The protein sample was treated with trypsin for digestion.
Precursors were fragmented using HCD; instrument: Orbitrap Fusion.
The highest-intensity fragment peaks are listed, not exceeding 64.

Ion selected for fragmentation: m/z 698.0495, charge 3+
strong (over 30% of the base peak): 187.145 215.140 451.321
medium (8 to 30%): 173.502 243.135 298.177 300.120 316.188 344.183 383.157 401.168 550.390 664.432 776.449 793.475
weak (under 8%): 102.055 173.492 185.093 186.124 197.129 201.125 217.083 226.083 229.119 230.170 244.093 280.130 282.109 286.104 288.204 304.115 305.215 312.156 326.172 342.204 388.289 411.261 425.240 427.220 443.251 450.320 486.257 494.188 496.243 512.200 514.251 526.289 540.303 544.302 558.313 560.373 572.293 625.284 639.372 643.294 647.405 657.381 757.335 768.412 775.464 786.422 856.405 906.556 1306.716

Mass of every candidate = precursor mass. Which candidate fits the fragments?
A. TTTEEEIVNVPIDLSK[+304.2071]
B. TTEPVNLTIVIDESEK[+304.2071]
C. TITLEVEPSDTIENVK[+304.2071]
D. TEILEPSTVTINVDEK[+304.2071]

Choice C, TITLEVEPSDTIENVK[+304.2071].

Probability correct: 0.99
Marked peaks:
imm. E 102.055
internal PS 185.093
a2 187.145
b2-H2O 197.129
internal EV-CO 201.125
b2 215.140
internal DT 217.083
internal EN-H2O 226.083
internal EV 229.119
internal LE 243.135
internal EN 244.093
internal PSD-H2O 282.109
internal SDT-H2O 286.104
b3-H2O 298.177
internal PSD 300.120
internal SDT 304.115
whole tag 305.215
b3 316.188
internal VEP 326.172
internal LEV 342.204
internal TLE 344.183
internal PSDT 401.168
b4-H2O 411.261
internal TLEV 443.251
y1 451.321
internal PSDTI 514.251
b5-H2O 540.303
y2 550.390
b5 558.313
b6-H2O 639.372
internal PSDTIE 643.294
y3-NH3 647.405
b6 657.381
y3 664.432
b7-H2O 768.412
y4-H2O 775.464
y4-NH3 776.449
b7 786.422
y4 793.475
y5 906.556
y9 1306.716